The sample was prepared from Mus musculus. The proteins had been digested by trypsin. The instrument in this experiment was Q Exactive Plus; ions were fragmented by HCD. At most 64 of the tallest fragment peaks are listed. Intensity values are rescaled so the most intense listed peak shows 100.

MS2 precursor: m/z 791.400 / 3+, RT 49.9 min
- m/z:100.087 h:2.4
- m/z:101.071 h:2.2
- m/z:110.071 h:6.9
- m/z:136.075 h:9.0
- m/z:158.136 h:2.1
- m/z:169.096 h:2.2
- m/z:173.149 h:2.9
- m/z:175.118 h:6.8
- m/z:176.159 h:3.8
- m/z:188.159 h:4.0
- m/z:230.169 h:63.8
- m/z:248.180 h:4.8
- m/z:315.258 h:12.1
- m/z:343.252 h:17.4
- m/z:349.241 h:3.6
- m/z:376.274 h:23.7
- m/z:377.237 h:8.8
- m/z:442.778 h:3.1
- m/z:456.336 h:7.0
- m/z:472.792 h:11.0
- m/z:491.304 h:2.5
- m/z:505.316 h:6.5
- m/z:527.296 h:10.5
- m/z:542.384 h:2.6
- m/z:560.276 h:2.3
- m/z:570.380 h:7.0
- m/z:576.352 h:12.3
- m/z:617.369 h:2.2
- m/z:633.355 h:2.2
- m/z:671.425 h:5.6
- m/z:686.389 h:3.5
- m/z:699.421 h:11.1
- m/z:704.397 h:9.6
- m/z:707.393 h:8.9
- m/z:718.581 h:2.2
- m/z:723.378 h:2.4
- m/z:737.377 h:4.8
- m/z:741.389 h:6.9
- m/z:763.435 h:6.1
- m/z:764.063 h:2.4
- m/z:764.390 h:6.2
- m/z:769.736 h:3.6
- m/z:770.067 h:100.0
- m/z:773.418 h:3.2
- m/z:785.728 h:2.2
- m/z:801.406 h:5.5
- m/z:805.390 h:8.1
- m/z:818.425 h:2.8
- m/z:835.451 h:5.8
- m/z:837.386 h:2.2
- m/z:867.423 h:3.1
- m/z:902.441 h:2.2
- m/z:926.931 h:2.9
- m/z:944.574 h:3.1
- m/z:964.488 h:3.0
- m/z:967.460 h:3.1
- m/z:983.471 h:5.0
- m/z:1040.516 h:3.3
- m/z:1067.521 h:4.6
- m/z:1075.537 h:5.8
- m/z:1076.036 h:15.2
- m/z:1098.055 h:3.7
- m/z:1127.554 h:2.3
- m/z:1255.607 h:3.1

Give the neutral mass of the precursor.
2371.178 Da, i.e. (m/z − 1.00728) × 3.

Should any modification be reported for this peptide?
Reportable modification: yes; a TMT 6/10/11-plex tag on the N-terminus, oxidation on M5 and a TMT 6/10/11-plex tag on K15.

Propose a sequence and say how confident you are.
(tmt)-ILNEM(ox)RDQYEQMAEK(tmt) (prob. 0.99)

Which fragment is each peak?
376.274 [y1+] | 505.316 [y2+] | 576.352 [y3+] | 707.393 [y4+] | 835.451 [y5+] | 964.488 [y6+] | 1127.554 [y7+] | 1255.607 [y8+] | 837.386 [y11++] | 343.252 [b1+] | 456.336 [b2+] | 570.380 [b3+] | 699.421 [b4+] | 818.425 [y5-NH3+] | 805.390 [y11-CH4SO++] | 315.258 [a1+] | 542.384 [a3+] | 671.425 [a4+] | 770.067 [parent-CH4SO+++] | 785.728 [parent-NH3+++] | 101.071 [imm(Q)] | 136.075 [imm(Y)] | 230.169 [intact tag]

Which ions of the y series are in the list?
y1, y2, y3, y4, y5, y6, y7, y8 and y11.